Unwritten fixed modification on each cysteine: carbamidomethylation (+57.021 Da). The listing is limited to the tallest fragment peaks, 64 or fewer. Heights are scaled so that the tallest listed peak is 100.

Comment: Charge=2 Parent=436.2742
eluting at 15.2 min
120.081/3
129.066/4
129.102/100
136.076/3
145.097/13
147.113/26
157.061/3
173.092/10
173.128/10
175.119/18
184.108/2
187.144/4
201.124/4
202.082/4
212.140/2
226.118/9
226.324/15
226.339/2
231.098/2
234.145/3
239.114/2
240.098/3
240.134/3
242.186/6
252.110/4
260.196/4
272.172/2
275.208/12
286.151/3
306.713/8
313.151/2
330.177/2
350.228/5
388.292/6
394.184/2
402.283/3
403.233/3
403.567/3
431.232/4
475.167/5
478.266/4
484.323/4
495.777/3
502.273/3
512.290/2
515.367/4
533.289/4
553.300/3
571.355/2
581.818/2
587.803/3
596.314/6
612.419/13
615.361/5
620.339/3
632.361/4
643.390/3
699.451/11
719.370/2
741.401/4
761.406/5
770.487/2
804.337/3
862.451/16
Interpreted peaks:
mz,ion
147.113,y1
402.283,y3
515.367,y4
612.419,y5
306.713,y5(2+)
699.451,y6
350.228,y6(2+)
770.487,y7
173.092,b2
129.102,y1-H2O
145.097,a2
Candidate: TASPLVRK
Estimated confidence: good
Could also be: nothing close
Mods: none | Calculated monoisotopic mass: 870.5287 Da | Mass error: +5.9 ppm | Bond coverage: 6 of 7 | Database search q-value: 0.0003 | Neutral mass: 870.534 Da | Residues the ladder does not order: V6-R7
Apparently also in the isolation window: LSNKTEEDIKK/3 at m/z 435.57, with b2 201.124, y2 275.208, y3 388.292, y5 632.361, y6 761.406, y7 862.451

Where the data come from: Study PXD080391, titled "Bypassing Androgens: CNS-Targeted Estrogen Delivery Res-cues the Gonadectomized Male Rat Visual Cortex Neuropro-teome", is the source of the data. The origin of the sample is Rattus norvegicus. The study asks how androgen deprivation by orchiectomy changes the visual cortex proteome of male Brown Norway rats. It also tests whether brain-targeted estradiol delivery from DHED prodrug eye drops reverses these changes. The discovery comparison is intact (naive) versus orchiectomized rats, n=5 each; a second set compares orchiectomized rats given DHED or vehicle eye drops for 21 days. Experimental condition: strain: Brown Norway; material: visual cortex. Digest: trypsin. For these measurements the instrument was Orbitrap Exploris 480.